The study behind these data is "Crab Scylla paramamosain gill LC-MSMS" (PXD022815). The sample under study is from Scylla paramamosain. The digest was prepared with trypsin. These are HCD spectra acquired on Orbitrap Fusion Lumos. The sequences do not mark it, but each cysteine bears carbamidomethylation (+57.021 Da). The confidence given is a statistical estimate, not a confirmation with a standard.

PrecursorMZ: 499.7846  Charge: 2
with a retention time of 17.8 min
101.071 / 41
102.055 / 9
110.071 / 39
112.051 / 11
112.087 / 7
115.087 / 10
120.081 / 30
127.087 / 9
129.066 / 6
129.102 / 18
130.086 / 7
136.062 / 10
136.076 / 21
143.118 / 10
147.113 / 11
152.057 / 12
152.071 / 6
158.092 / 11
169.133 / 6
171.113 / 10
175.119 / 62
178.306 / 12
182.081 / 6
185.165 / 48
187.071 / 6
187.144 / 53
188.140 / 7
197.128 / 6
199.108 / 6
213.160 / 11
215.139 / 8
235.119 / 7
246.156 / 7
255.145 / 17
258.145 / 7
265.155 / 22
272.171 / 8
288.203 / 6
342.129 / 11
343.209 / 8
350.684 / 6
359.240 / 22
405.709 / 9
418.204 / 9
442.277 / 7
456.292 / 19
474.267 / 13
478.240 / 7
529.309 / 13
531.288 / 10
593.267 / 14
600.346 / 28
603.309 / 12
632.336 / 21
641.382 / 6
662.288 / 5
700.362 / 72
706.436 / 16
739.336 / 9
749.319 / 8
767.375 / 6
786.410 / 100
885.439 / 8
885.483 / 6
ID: LVGEASVAPR (0.99)
Calculated mass: 997.5556 Da; Precursor mass error: -1.0 ppm; Matched intensity: 35%; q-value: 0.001; Measured neutral mass: 997.555 Da; Residues the ladder does not order: G3-E4
Fragment matches: 175.12 = y(1), 272.17 = y(2), 343.21 = y(3), 442.28 = y(4), 529.31 = y(5), 265.16 = y(5)²⁺, 600.35 = y(6), 786.41 = y(8), 885.48 = y(9), 213.16 = b(2), 158.09 = y(1)-NH3, 255.15 = y(2)-NH3, 185.17 = a(2), 258.15 = internal ASV, 102.06 = imm E, 112.09 = imm R-NH3